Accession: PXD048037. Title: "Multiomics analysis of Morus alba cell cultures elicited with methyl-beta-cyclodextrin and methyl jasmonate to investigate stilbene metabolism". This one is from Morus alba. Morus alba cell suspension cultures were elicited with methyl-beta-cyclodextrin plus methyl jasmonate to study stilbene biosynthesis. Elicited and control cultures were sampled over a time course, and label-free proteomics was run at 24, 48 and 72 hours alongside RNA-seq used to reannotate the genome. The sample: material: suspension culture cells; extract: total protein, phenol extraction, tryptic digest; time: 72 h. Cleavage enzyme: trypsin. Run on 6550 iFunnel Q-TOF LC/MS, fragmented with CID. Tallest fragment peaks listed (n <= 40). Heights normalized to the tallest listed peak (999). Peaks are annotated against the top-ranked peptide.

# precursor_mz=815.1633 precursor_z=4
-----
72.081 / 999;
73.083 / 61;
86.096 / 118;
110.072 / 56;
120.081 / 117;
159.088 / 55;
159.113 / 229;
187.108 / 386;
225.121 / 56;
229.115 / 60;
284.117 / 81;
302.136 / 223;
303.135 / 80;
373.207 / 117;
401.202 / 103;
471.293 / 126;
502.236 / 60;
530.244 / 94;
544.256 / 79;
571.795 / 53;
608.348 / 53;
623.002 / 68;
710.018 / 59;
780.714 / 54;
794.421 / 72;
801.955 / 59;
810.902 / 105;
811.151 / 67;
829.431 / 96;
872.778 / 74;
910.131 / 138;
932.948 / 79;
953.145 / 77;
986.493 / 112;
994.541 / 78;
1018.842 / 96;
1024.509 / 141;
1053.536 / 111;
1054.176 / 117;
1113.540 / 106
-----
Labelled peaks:
72.081  imm(V)
73.083  imm(V) 13C
86.096  imm(L/I)
110.072  imm(H)
120.081  imm(F)
159.113  a(2)
187.108  b(2)
302.136  b(3)
373.207  a(4)
401.202  b(4)
471.293  y(4)
530.244  b(5)
608.348  y(5)
794.421  y(6)
810.902  parent-NH3++++
811.151  parent-NH3++++ 13C
829.431  y(22)+++
910.131  y(24)+++
953.145  y(25)+++
994.541  y(8)
1024.509  y(27)+++
1053.536  y(28)+++
1113.540  y(20)++
Best hit: VSDVELEFLTGSDKIDDESALSLWHPNLK [probable]
Chemical formula: C145H225N35O50; Bonds covered: 11 of 28; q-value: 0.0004; Source protein: fructokinase (L484_003616, W9RP12); Location: 204-232; Precursor neutral mass: 3256.624 Da